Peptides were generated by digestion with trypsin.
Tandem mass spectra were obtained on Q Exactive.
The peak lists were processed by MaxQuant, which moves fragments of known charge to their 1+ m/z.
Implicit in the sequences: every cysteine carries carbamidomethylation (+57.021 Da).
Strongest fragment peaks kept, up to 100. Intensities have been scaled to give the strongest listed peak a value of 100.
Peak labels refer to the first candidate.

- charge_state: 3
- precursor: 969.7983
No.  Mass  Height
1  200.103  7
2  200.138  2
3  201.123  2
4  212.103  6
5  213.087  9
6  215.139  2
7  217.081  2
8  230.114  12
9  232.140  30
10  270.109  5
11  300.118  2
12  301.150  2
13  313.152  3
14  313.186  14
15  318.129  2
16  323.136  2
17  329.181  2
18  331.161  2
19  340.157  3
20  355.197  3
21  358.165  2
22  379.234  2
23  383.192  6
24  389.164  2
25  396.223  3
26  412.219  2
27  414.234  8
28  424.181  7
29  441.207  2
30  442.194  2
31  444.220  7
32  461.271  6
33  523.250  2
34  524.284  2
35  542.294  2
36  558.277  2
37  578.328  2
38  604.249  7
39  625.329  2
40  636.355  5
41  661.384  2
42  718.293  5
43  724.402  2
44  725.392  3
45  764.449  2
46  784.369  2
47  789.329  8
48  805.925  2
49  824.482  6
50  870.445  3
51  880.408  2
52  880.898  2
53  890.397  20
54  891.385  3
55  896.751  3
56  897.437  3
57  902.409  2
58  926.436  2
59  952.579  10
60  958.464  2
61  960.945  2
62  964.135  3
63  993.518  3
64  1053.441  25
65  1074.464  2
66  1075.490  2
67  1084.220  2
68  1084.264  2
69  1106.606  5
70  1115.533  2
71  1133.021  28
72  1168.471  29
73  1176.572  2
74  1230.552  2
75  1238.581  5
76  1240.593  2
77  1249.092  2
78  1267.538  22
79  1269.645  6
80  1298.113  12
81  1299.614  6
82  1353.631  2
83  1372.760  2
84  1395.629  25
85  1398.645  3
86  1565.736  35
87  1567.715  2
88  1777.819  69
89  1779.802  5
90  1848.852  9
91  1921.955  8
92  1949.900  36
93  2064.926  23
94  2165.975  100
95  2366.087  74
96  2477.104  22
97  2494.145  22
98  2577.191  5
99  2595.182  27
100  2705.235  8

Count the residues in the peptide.
27 amino acid residues.

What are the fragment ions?
- y2, 232.140
- y4, 444.220
- y5, 604.249
- y6, 718.293
- y7, 789.329
- y9, 1053.441
- y10, 1168.471
- y11, 1267.538
- y12, 1395.629
- y14, 1565.736
- y16, 1777.819
- y17, 1848.852
- y18, 1949.900
- y19, 2064.926
- y20, 2165.975
- y21++, 1133.021
- y22, 2366.087
- y23, 2494.145
- y24, 2595.182
- y24++, 1298.113
- b3, 313.186
- b4, 414.234
- b5, 542.294
- y16-H2O++, 880.408
- y16-NH3++, 880.898
- y23-NH3, 2477.104
- y23-H2O++, 1238.581
- y24-H2O, 2577.191
- y25-H2O, 2705.235
- b4-H2O, 396.223
- b5-H2O, 524.284
- b6-H2O, 625.329
- b7-H2O, 724.402
- int(AQ), 200.103
- int(TV), 201.123
- int(QT-H2O), 212.103
- int(PD), 213.087
- int(TD), 217.081
- int(QT), 230.114
- int(PDG), 270.109
- int(TDT-H2O), 300.118
- int(AQT), 301.150
- int(TQT-H2O), 313.152
- int(TDT), 318.129
- int(QTV), 329.181
- int(TQT), 331.161
- int(PDGI), 383.192
- int(TDTA), 389.164

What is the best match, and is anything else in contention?
1) IAQTQTVTDTAPDGIKVDYTANCPDGR (99%)

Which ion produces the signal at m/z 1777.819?
m/z 1777.819 represents y16, namely the last 16 residues (PDGIKVDYTANCPDGR), charge 1+.

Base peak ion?
The ion y20 gives the peak at m/z 2165.975; it corresponds to the last 20 residues (TDTAPDGIKVDYTANCPDGR), charge 1+.